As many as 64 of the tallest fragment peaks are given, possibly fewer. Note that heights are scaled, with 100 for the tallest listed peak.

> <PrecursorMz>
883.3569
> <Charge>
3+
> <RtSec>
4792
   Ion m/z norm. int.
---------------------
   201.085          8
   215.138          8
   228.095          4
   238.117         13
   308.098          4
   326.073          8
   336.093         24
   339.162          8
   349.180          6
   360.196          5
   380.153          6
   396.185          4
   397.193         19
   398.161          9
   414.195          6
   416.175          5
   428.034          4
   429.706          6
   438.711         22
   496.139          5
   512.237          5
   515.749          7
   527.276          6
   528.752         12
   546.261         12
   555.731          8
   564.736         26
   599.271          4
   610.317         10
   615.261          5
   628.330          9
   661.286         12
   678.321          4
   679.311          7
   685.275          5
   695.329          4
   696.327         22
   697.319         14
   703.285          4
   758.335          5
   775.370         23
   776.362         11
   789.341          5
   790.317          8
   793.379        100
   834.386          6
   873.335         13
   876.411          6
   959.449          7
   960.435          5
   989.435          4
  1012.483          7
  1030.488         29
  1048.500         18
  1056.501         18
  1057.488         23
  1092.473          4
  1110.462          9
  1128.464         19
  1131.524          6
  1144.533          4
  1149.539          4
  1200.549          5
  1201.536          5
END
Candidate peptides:
1. S(ph)GTSTPTT(ph)PGSTAITPGT(ph)PPSYSSR, probability 35%
2. S(ph)GTSTPTTPGS(ph)TAITPGT(ph)PPSYSSR, probability 10%
3. S(ph)GTSTPTTPGST(ph)AITPGT(ph)PPSYSSR, probability 10%
4. S(ph)GTSTPT(ph)TPGSTAITPGT(ph)PPSYSSR, probability 10%
Neutral mass: 2647.049 Da
Ion assignments, taking the likeliest candidate:
mz,ion
215.14,internal IT
228.10,b3-H3PO4
326.07,b3
336.09,internal T(ph)PG
349.18,y3
397.19,y7 2+
414.20,internal PGSTA
416.18,b5-H3PO4
438.71,y8-H3PO4 2+
496.14,b5-H2O
515.75,y10-H3PO4 2+
527.28,internal PGSTAI
555.73,y10-H2O 2+
564.74,y10 2+
599.27,y5
615.26,y11 2+
678.32,y6-H2O
696.33,y6
775.37,y7-H2O
793.38,y7
876.41,y8-H3PO4
1030.49,y10-H3PO4
1110.46,y10-H2O
1128.46,y10

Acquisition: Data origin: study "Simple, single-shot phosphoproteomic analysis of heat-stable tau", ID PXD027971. The study covers Macaca mulatta and Rattus norvegicus. Digestion enzyme: trypsin. Note that the instrument was Q Exactive.